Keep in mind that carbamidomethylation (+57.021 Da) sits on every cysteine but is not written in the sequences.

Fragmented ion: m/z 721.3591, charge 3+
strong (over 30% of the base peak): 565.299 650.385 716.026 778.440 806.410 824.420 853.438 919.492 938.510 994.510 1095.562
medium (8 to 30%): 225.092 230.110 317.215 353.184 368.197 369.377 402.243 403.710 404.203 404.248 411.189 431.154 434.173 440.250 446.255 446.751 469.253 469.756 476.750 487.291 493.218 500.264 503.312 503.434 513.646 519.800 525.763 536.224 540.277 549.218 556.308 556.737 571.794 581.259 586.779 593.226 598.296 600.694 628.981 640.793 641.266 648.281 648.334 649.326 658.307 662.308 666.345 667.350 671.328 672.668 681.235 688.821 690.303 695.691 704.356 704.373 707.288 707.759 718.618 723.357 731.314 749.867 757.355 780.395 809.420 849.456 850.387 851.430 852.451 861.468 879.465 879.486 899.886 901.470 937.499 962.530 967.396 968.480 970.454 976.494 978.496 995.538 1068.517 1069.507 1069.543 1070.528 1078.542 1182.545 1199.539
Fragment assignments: none
Interpretation: unidentified

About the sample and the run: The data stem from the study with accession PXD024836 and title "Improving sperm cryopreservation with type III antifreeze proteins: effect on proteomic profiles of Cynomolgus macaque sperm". Sample conditions: organism: Macaca fascicularis; material: sperm. enzyme=trypsin. Note that the instrument was timsTOF Pro.